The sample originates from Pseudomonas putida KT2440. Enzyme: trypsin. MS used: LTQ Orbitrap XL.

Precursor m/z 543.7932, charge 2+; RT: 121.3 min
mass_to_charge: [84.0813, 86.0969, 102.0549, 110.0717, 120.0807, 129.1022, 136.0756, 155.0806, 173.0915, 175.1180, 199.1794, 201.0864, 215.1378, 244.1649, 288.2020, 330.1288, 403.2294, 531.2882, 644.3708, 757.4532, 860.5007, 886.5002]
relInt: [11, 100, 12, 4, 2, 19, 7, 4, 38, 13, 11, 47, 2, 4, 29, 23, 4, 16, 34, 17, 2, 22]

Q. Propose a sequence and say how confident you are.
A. AEEILQDIR
Confidence in the match: near certain, 99%

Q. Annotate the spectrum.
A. 86.10 -> immonium L/I; 102.05 -> immonium E; 173.09 -> a2; 175.12 -> y1; 201.09 -> b2; 288.20 -> y2; 330.13 -> b3; 403.23 -> y3; 531.29 -> y4; 644.37 -> y5; 757.45 -> y6; 886.50 -> y7

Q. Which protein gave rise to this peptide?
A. Endoribonuclease G (RNAse G) (rng, Q88PB3), residues 175 to 183.

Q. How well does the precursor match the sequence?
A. Referenced to the computed m/z of 543.7931, the error is +0.1 ppm.

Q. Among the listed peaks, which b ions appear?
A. b2 and b3.